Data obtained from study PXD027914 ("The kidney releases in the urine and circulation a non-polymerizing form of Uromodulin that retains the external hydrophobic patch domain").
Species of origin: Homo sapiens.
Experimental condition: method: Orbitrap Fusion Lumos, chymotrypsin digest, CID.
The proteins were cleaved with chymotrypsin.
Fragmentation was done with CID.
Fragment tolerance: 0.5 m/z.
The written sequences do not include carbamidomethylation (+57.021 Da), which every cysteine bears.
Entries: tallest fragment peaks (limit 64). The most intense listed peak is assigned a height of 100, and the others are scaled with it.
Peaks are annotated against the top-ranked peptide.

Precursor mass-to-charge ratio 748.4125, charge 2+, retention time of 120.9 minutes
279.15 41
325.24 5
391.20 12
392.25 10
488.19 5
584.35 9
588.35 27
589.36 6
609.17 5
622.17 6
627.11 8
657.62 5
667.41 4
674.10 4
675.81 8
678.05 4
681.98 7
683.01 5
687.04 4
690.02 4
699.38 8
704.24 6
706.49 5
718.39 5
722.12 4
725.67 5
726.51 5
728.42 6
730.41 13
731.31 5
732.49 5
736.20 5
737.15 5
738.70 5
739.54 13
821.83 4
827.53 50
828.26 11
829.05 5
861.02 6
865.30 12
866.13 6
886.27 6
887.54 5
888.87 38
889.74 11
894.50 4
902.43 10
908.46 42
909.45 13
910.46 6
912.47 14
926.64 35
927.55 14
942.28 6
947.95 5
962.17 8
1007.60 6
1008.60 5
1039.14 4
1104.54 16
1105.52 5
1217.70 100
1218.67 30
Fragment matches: [(279.15, "y2"), (392.25, "y3"), (584.35, "b7"), (588.35, "y5"), (589.36, "y5 13C"), (739.54, "precursor-H2O++"), (894.50, "y8-H2O"), (908.46, "b10"), (909.45, "b10 13C"), (912.47, "y8"), (1104.54, "b12"), (1105.52, "b12 13C"), (1217.70, "b13"), (1218.67, "b13 13C")]
Likeliest peptide: VAVAAGDPNLPVLPY [fairly high, 90%]
Mods: none
Theoretical neutral mass: 1494.8082 Da
Precursor mass error: +1.5 ppm
Matched intensity: 44%
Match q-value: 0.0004
Organism: Homo sapiens
Specificity: one end was not made by the enzyme